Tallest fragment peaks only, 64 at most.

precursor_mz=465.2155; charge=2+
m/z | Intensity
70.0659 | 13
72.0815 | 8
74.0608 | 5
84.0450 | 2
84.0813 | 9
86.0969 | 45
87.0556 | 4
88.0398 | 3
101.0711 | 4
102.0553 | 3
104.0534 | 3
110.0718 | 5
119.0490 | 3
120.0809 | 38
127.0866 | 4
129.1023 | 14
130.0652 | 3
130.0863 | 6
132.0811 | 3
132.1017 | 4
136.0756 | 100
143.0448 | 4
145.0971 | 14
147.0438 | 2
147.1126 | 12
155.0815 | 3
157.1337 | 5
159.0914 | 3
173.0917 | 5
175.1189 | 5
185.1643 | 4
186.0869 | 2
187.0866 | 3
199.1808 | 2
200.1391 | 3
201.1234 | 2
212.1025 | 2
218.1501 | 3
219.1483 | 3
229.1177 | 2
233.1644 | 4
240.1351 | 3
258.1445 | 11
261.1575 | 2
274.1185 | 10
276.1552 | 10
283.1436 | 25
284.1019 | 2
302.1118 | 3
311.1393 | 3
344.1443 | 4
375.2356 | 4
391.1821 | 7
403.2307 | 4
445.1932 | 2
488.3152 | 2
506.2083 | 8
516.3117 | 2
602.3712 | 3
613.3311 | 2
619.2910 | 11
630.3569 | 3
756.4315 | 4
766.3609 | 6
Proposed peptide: YFLDDEK (0.99)
Modified residues: none; Formula: C43H60N8O15; Monoisotopic mass: 928.4178 Da; Share of listed intensity explained: 67%; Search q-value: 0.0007; Observed mass: 928.416 Da; Order taken from the database: none
Fragment assignments:
mz,ion
147.1126,y1
276.1552,y2
391.1821,y3
506.2083,y4
619.2910,y5
766.3609,y6
311.1393,b2
129.1023,y1-H2O
130.0863,y1-NH3
258.1445,y2-H2O
283.1436,a2
201.1234,int LD-CO
229.1177,int LD
233.1644,int FL-CO
261.1575,int FL
344.1443,int LDD
84.0450,imm. E-H2O
84.0813,imm. K-NH3
86.0969,imm. L/I
88.0398,imm. D
102.0553,imm. E
120.0809,imm. F
136.0756,imm. Y

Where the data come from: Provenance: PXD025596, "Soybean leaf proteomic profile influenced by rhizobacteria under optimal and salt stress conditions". The sample is from Glycine max. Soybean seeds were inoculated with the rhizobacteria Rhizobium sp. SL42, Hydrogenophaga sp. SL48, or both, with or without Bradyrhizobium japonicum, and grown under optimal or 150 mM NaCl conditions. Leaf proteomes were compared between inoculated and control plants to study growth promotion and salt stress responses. Leaf protein extracted with a plant total protein kit after methanol/acetone washes, tryptic digestion, shotgun LC-MS/MS on Orbitrap, Mascot search against soybean RefSeq. Conditions of this sample: material: leaf; setting: growth chamber, vermiculite; time: 28 days after planting. The digestion used trypsin. The experiment used Q Exactive HF as its mass spectrometer.